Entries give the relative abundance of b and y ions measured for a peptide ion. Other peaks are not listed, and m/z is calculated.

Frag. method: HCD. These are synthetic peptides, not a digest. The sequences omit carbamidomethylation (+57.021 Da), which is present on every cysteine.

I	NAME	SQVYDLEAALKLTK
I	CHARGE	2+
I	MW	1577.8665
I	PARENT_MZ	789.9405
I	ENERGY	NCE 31
mz, RelativeIntensity [%], Annotation
147.113, 10.2, y1
216.098, 100.0, b2
248.160, 7.5, y2
315.166, 36.5, b3
361.245, 8.0, y3
489.340, 11.5, y4
593.257, 2.5, b5
602.424, 7.0, y5
632.861, 8.4, y11++
673.461, 10.2, y6
682.395, 22.9, y12++
706.341, 2.5, b6
744.498, 14.8, y7
873.540, 19.7, y8
986.624, 16.6, y9
1101.651, 29.4, y10
1264.715, 42.0, y11
1363.783, 26.7, y12

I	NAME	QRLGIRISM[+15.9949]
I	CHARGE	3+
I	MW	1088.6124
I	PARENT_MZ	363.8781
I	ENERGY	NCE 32
mz, RelativeIntensity [%], Annotation
166.053, 66.1, y1
253.085, 5.9, y2
285.167, 11.3, b2
362.732, 100.0, b6++
419.275, 10.9, b7++
455.272, 58.2, b4
462.791, 16.9, b8++
522.270, 38.0, y4
568.357, 18.7, b5

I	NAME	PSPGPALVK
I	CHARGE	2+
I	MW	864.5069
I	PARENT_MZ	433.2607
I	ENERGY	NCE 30
mz, RelativeIntensity [%], Annotation
147.113, 13.3, y1
185.092, 46.7, b2
246.181, 3.6, y2
264.181, 1.6, y5++
339.166, 0.9, b4
341.218, 75.8, y7++
359.265, 2.1, y3
384.734, 6.3, y8++
507.256, 1.7, b6
527.355, 8.4, y5
584.377, 18.0, y6
620.340, 4.0, b7
681.429, 100.0, y7
719.409, 1.4, b8
768.461, 26.7, y8

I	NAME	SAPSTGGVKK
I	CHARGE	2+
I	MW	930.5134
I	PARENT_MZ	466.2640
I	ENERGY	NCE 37
mz, RelativeIntensity [%], Annotation
147.113, 23.1, y1
159.076, 27.0, b2
275.208, 26.3, y2
387.229, 69.1, y8++
431.298, 4.8, y4
488.319, 21.4, y5
589.367, 46.5, y6
676.399, 100.0, y7
773.452, 61.4, y8

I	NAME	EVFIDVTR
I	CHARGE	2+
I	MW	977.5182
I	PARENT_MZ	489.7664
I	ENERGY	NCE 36
mz, RelativeIntensity [%], Annotation
175.119, 21.5, y1
229.118, 19.3, b2
276.167, 9.5, y2
375.235, 45.3, y3
375.711, 0.4, y6++
376.187, 11.8, b3
489.271, 0.9, b4
490.262, 100.0, y4
603.346, 41.6, y5
750.414, 57.5, y6
849.483, 1.5, y7

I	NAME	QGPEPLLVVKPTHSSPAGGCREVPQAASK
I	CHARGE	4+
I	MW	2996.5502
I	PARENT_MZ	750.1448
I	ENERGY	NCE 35
mz, RelativeIntensity [%], Annotation
147.113, 24.4, y1
186.087, 16.7, b2
234.145, 39.0, y2
283.140, 10.8, b3
305.182, 13.3, y3
376.219, 18.4, y4
580.281, 13.8, y17+++
601.330, 31.7, y6
646.315, 38.2, y19+++
689.013, 16.1, y20+++
714.357, 29.4, y14++
722.036, 8.7, y21+++
755.059, 21.9, y22+++
757.873, 7.8, y15++
792.753, 14.2, y23+++
801.389, 38.6, y16++
830.448, 18.0, y24+++
862.799, 48.8, y25+++
869.918, 22.8, y17++
898.466, 9.4, b26+++
920.442, 14.5, y18++
968.968, 100.0, y19++
1033.016, 33.4, y20++
1082.550, 19.5, y21++
1132.084, 11.2, y22++
1427.706, 11.5, y14

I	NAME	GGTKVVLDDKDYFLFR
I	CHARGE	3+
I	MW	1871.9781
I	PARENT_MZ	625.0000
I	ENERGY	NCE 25
mz, RelativeIntensity [%], Annotation
175.119, 46.8, y1
216.098, 6.9, b3
344.193, 8.8, b4
435.271, 12.6, y3
443.261, 12.0, b5
494.766, 23.7, y7++
542.330, 13.7, b6
552.280, 100.0, y8++
564.798, 20.2, b11++
582.340, 59.5, y4
609.793, 10.4, y9++
646.330, 82.0, b12++
655.414, 9.4, b7
715.869, 21.6, y11++
745.403, 34.2, y5
765.404, 22.3, y12++
770.441, 41.1, b8
829.451, 18.3, y13++
860.430, 35.9, y6
885.468, 17.9, b9

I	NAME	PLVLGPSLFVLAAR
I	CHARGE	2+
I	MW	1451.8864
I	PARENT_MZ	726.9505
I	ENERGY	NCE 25
mz, RelativeIntensity [%], Annotation
175.119, 1.7, y1
211.144, 58.3, b2
246.156, 2.2, y2
310.213, 83.2, b3
317.193, 3.5, y3
423.297, 38.2, b4
430.277, 4.0, y4
480.318, 31.6, b5
487.295, 3.4, y9++
515.806, 4.3, y10++
529.346, 3.1, y5
572.348, 5.4, y11++
577.371, 0.8, b6
621.882, 11.8, y12++
664.403, 1.7, b7
676.414, 8.4, y6
678.424, 2.6, y13++
777.487, 2.1, b8
789.498, 3.4, y7
876.530, 2.2, y8
924.555, 1.3, b9
973.583, 73.1, y9
1023.624, 1.6, b10
1030.604, 100.0, y10
1136.708, 1.3, b11
1143.688, 56.9, y11
1207.745, 0.7, b12
1242.757, 23.3, y12
1278.782, 0.3, b13
1355.841, 1.6, y13

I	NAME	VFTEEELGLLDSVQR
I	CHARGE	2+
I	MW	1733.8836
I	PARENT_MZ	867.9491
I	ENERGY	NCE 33
mz, RelativeIntensity [%], Annotation
175.119, 30.2, y1
247.144, 29.1, b2
303.178, 9.2, y2
489.278, 45.5, y4
604.305, 22.7, y5
717.389, 37.8, y6
830.473, 20.6, y7
887.495, 100.0, y8
1000.579, 55.0, y9
1129.621, 36.1, y10
1258.664, 34.4, y11
1387.706, 15.7, y12
1488.754, 22.5, y13

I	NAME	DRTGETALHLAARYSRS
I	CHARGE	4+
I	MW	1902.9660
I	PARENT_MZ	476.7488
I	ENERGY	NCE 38
mz, RelativeIntensity [%], Annotation
106.050, 2.9, y1
262.151, 1.8, y2
272.135, 4.7, b2
280.127, 1.3, b5++
330.651, 2.6, b6++
349.183, 3.3, y3
354.193, 44.5, y9+++
370.196, 2.4, y6++
373.183, 2.7, b3
391.888, 5.0, y10+++
405.714, 27.0, y7++
415.567, 1.9, y11+++
430.204, 14.0, b4
449.249, 2.3, y12+++
462.257, 80.0, y8++
491.241, 3.8, b9++
512.246, 7.2, y4
530.786, 100.0, y9++
559.247, 35.3, b5
587.328, 41.5, y10++
622.847, 19.2, y11++
660.295, 23.9, b6
673.370, 6.4, y12++
731.332, 32.5, b7
766.402, 1.5, y14++
810.422, 2.1, y7
844.416, 15.3, b8
923.506, 0.8, y8

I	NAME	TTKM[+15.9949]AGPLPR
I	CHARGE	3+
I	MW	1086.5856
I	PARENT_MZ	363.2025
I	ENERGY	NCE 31
mz, RelativeIntensity [%], Annotation
175.119, 28.7, y1
203.103, 7.9, b2
239.620, 4.3, b4++
241.658, 23.0, y4++
272.172, 77.2, y2
303.649, 8.2, b6++
385.256, 25.7, y3
443.252, 19.3, y8++
457.244, 5.2, b9++
482.309, 100.0, y4
493.776, 10.5, y9++
539.330, 23.3, y5
606.292, 10.4, b6
610.367, 23.3, y6
757.403, 9.6, y7

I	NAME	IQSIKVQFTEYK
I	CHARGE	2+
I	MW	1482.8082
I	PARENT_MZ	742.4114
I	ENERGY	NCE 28
mz, RelativeIntensity [%], Annotation
147.113, 27.9, y1
242.150, 86.2, b2
310.176, 88.8, y2
329.182, 48.5, b3
439.219, 12.1, y3
442.266, 8.2, b4
521.782, 9.0, y8++
540.266, 15.9, y4
570.361, 3.2, b5
578.324, 5.6, y9++
587.827, 5.0, b10++
621.840, 57.1, y10++
669.429, 20.1, b6
685.869, 51.5, y11++
687.335, 21.6, y5
815.393, 30.6, y6
914.462, 54.4, y7
944.556, 7.6, b8
1042.557, 61.2, y8
1045.604, 5.2, b9
1155.641, 21.7, y9
1174.647, 27.0, b10
1242.673, 100.0, y10
1337.710, 9.2, b11
1370.731, 3.0, y11

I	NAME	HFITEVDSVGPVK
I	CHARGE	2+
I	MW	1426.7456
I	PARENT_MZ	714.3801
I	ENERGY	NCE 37
mz, RelativeIntensity [%], Annotation
147.113, 20.8, y1
246.181, 4.9, y2
285.135, 100.0, b2
343.234, 26.3, y3
398.219, 15.3, b3
400.255, 81.3, y4
499.266, 1.4, b4
499.324, 13.5, y5
586.356, 21.7, y6
628.309, 8.2, b5
701.383, 8.2, y7
727.377, 3.9, b6
800.451, 6.9, y8
842.404, 5.8, b7
929.436, 8.2, b8
1030.542, 17.0, y10
1085.526, 4.1, b10
1143.626, 19.5, y11
1290.694, 7.7, y12

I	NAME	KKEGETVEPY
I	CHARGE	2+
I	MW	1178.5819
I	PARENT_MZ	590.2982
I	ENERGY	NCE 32
mz, RelativeIntensity [%], Annotation
182.081, 12.1, y1
257.197, 3.3, b2
279.134, 100.0, y2
386.240, 2.8, b3
386.714, 0.7, b7++
408.177, 1.2, y3
443.261, 0.5, b4
451.235, 1.3, b8++
499.761, 2.9, b9++
572.304, 4.0, b5
673.352, 3.2, b6
772.420, 12.2, b7
901.463, 52.1, b8